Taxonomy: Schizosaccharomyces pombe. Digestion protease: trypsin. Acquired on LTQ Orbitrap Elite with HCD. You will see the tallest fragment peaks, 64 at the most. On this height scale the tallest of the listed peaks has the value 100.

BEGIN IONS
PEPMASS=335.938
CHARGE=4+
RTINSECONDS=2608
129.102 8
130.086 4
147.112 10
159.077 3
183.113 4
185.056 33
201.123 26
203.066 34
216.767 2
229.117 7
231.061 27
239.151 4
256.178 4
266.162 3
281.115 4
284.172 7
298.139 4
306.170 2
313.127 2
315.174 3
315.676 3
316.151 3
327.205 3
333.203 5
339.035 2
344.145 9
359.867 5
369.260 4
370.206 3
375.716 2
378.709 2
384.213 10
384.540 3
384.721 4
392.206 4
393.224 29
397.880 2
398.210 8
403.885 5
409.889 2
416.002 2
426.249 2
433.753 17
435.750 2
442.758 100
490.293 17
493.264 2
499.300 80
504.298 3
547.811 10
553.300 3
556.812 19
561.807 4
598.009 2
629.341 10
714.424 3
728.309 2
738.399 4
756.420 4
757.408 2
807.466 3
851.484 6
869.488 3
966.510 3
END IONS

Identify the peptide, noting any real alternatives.
* LDDLVRPFTHK [high]

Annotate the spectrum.
442.758 [y7^2]; 499.300 [y8^2]; 203.066 [int. DD-CO]; 393.224 [y6^2]; 231.061 [int. DD]; 201.123 [a2]; 556.812 [y9^2]; 433.753 [y7-H2O^2]; 490.293 [y8-H2O^2]; 629.341 [y5]; 147.112 [y1]; 547.811 [y9-H2O^2]; 344.145 [b3]; 129.102 [y1-H2O]; 229.117 [b2]; 284.172 [y2]; 333.203 [y8^3]; 369.260 [int. LVR]; 256.178 [int. VR]; 130.086 [y1-NH3]; 266.162 [y2-H2O]; 315.174 [y5^2]; 316.151 [a3]; 409.889 [y10^3]; 306.170 [y5-H2O^2]